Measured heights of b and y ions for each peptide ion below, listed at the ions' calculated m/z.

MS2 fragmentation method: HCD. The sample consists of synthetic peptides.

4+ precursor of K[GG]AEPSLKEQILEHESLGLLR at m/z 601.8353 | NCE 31
[654.705,100%] y17^3
[658.425,55%] y6
[768.923,35%] y13^2
[443.225,34%] b3
[462.767,31%] y8^2
[458.309,30%] y4
[787.467,30%] y7
[583.830,28%] y10^2
[697.720,25%] y18^3
[721.399,25%] y19^3
[582.972,24%] b14^3
[539.958,17%] b13^3
[571.393,16%] y5
[640.372,16%] y11^2
[740.394,15%] b6
[314.182,14%] b2
[555.649,14%] y14^3
[704.401,14%] y12^2
[175.119,13%] y1
[611.983,13%] b15^3
[832.970,13%] y14^2
[563.299,12%] b9^2
[924.526,11%] y8
[981.555,10%] y17^2
[619.841,9%] b10^2
[740.904,9%] b12^2
[527.288,8%] y9^2
[499.269,7%] b8^2
[627.310,7%] b5
[1053.569,6%] y9
[288.203,5%] y2
[622.355,5%] y16^3
[676.383,5%] b11^2
[809.433,5%] b13^2
[649.678,4%] b16^3
[889.512,4%] y15^2
[1166.653,4%] y10
[401.287,3%] y3
[668.685,3%] b17^3
[933.028,3%] y16^2
[706.379,2%] b18^3
[997.531,2%] b8
[1002.523,2%] b17^2

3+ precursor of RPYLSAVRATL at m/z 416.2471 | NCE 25
[417.224,100%] b3
[717.425,88%] y7
[559.356,71%] y5
[630.393,61%] y6
[530.309,60%] b4
[558.320,54%] b10^2
[132.102,31%] y1
[460.288,28%] y4
[254.161,26%] b2
[617.341,26%] b5
[688.378,17%] b6
[309.174,9%] b5^2
[472.277,8%] b8^2
[507.796,8%] b9^2
[233.150,7%] y2
[359.216,7%] y7^2
[315.700,6%] y6^2
[394.227,4%] b7^2
[280.182,3%] y5^2

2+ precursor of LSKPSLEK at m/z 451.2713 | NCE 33
[573.324,100%] y5
[788.451,29%] y7
[701.419,17%] y6
[147.113,14%] y1
[476.271,10%] y4
[201.123,8%] b2
[276.155,8%] y2
[351.213,7%] y6^2
[389.239,7%] y3
[394.729,7%] y7^2
[287.166,3%] y5^2
[426.271,2%] b4
[513.303,2%] b5
[626.387,1%] b6
[755.430,1%] b7